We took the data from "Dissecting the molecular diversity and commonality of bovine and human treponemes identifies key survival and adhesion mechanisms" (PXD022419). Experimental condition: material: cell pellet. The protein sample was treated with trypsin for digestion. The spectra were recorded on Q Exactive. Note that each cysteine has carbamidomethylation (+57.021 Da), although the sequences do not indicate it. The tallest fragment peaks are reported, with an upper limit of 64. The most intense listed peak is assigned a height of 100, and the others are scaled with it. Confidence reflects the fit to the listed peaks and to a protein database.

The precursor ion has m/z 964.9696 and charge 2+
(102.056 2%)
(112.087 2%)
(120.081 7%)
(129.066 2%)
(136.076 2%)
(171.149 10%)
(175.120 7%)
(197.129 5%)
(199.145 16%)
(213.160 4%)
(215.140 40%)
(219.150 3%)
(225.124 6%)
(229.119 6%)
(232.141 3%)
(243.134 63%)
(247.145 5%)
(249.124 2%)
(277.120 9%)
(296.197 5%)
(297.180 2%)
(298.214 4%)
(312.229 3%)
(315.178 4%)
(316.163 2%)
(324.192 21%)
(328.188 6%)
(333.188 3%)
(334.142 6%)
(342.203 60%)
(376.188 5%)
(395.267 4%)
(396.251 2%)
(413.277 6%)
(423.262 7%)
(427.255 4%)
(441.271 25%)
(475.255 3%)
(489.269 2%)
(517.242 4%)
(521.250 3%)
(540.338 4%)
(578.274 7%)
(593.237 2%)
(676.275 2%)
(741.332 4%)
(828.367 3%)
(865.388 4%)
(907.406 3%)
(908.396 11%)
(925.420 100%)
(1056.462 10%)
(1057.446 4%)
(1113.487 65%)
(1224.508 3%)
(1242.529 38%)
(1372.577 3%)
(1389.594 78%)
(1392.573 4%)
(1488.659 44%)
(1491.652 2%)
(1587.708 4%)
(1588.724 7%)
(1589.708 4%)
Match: EIVVVFEGMPSYGGMTGR
Match probability: 99%
Chemical formula: C85H133N21O26S2
Error: +3.9 ppm
Intensity explained: 91%
Backbone bonds with an ion: 15 of 17
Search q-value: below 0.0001
Protein: Tyrosine phenol-lyase (tpl, A0A0B7GY79)
Position in protein: 286-303
Order not shown by the fragments: E1-I2, G14-M15
Interpreted peaks: 925.420 -> y9; 1389.594 -> y13; 1113.487 -> y11; 243.134 -> b2; 342.203 -> b3; 1488.659 -> y14; 215.140 -> a2; 1242.529 -> y12; 441.271 -> b4; 324.192 -> b3-H2O; 199.145 -> int. VV; 908.396 -> y9-NH3; 171.149 -> int. VV-CO; 1056.462 -> y10; 277.120 -> int. FE; 120.081 -> immonium F; 578.274 -> y6; 175.120 -> y1; 423.262 -> b4-H2O; 225.124 -> b2-H2O; 334.142 -> int. FEG; 413.277 -> a4; 247.145 -> int. VF; 376.188 -> int. VFE; 213.160 -> int. IV; 298.214 -> int. VVV; 741.332 -> y7; 540.338 -> b5; 315.178 -> y3-H2O; 232.141 -> y2; 219.150 -> int. VF-CO; 828.367 -> y8; 521.250 -> y5; 475.255 -> int. VVFE; 333.188 -> y3; 312.229 -> int. IVV; 1372.577 -> y13-NH3; 907.406 -> y9-H2O; 1224.508 -> y12-H2O; 593.237 -> int. PSYGGM; 112.087 -> immonium R-NH3; 102.056 -> a1; 136.076 -> immonium Y; 249.124 -> int. FE-CO; 316.163 -> y3-NH3